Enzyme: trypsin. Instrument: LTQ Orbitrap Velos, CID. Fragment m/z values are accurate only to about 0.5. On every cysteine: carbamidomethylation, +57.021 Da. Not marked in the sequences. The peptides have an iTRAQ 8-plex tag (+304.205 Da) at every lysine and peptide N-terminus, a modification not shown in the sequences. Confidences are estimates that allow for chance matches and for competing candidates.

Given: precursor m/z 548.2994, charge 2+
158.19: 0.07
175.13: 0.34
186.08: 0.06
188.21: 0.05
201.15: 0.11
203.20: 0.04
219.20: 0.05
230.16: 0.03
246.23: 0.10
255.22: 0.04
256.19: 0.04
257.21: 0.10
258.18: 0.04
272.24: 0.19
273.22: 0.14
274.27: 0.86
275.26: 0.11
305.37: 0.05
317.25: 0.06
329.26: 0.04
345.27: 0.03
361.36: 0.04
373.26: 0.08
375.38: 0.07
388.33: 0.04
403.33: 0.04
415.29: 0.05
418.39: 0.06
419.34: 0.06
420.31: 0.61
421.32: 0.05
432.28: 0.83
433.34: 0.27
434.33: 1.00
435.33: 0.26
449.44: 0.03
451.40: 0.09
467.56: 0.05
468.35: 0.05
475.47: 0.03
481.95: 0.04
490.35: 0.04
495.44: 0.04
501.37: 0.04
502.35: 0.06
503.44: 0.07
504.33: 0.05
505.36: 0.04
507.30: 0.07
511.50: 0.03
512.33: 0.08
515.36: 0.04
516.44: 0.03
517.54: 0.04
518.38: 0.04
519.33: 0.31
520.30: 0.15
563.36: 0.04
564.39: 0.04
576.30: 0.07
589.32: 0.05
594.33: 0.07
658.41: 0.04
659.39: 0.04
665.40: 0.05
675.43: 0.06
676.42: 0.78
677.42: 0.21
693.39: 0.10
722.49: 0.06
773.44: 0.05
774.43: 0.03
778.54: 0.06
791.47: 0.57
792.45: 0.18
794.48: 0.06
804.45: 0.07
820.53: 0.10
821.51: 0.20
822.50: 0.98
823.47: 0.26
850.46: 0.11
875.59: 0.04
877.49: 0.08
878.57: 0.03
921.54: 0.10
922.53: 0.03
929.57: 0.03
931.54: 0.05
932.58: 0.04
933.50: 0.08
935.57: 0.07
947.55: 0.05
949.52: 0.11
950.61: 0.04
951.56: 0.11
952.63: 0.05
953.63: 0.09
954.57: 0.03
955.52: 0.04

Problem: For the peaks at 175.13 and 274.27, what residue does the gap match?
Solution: Gap of 99.14 observed, consistent with residue mass 99.07 for valine (V).

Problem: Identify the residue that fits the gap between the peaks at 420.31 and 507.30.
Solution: Gap of 86.99 observed, consistent with residue mass 87.03 for serine (S).

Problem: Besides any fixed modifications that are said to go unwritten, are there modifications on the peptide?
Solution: No modification to report.

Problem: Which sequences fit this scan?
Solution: DSSVEVR
Estimated confidence: 99%
Other possibilities: none in contention

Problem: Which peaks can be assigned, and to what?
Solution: y1 = 175.13, y2 = 274.27, y3 = 403.33, y4 = 502.35, y5 = 589.32, y6 = 676.42, b1 = 420.31, b2 = 507.30, b3 = 594.33, b4 = 693.39, b5 = 822.50, b6 = 921.54, y1-NH3 = 158.19, y2-NH3 = 257.21, y6-H2O = 658.41, b3-H2O = 576.30, b4-H2O = 675.43, b5-H2O = 804.45, b1 iso1 = 421.32, y6 iso1 = 677.42, b5 iso1 = 823.47, b6 iso1 = 922.53

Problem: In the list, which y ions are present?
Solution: y1, y2, y3, y4, y5 and y6.

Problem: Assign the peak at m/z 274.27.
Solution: That peak, m/z 274.27, is y2: the last 2 residues (VR), charge 1+.

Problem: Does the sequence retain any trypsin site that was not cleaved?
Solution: No missed cleavages.